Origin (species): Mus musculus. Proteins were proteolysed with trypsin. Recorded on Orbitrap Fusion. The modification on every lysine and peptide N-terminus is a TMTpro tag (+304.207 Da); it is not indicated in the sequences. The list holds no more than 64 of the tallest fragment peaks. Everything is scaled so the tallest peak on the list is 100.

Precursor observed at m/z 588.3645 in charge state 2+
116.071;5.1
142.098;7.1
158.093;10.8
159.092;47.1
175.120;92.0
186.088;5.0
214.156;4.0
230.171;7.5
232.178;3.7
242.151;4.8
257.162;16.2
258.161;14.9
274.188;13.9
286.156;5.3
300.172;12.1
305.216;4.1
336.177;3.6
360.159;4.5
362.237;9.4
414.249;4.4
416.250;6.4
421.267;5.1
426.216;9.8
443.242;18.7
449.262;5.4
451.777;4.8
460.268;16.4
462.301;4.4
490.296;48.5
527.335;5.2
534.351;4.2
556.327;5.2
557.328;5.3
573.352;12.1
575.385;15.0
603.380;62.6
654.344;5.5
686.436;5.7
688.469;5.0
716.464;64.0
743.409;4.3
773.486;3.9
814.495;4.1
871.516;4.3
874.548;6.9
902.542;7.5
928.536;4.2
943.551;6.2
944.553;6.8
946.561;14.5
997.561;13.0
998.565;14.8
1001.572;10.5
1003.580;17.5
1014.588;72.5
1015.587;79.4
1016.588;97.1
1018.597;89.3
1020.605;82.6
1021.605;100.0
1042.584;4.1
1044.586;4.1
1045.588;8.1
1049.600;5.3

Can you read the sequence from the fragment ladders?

Neutral precursor mass: 1174.714 Da, from m/z 588.3645 at charge 2+.

y ions, from the C-terminus, starting at water plus a proton (19.018):
y1 175.120: +156.102 = R
y2 274.188: +99.068 = V
y3 460.268: +186.080 = W
y4 573.352: +113.084 = L/I
y5 686.436: +113.084 = L/I
y6 814.495: +128.059 = Q
MH+ exceeds the last y ion by 361.23, corresponding to G with the terminal +304.21

b-ion ladder, read starting at the N-terminus, from a single proton (1.007):
b1 362.237: +361.230 = G with the terminal +304.21
b2 490.296: +128.059 = Q
b3 603.380: +113.084 = L/I
b4 716.464: +113.084 = L/I
b5 902.542: +186.078 = W
Step from the last b ion to MH+ less water: 255.17 = tentatively R + V, order unknown

matched_peptide = GQILWVR; calculated_mass = 1174.715 Da. Caveat: nothing in these steps tells L from I.

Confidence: 0.99
Ion assignments: {"y1-NH3": 158.09, "immonium W": 159.09, "y1": 175.12, "y2-NH3": 257.16, "y2": 274.19, "cleaved tag": 305.22, "b1": 362.24, "y3-NH3": 443.24, "y3": 460.27, "a2": 462.30, "b2": 490.30, "y4-NH3": 556.33, "y4": 573.35, "a3": 575.39, "b3": 603.38, "y5": 686.44, "a4": 688.47, "b4": 716.46, "y6": 814.50, "a5": 874.55, "b5": 902.54}